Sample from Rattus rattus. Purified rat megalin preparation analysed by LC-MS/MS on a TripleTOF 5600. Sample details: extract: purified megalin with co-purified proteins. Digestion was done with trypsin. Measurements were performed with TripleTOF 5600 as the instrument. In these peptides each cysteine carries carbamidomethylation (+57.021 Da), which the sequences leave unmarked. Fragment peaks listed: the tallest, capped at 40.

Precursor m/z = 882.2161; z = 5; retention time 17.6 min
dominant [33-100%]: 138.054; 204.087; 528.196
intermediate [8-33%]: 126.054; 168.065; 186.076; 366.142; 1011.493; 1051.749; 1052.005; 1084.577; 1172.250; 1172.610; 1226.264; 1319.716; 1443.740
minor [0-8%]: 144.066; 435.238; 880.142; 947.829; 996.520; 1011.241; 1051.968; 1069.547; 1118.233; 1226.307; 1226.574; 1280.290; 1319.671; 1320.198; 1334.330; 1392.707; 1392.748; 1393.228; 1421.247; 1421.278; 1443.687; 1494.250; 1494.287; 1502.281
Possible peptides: unassigned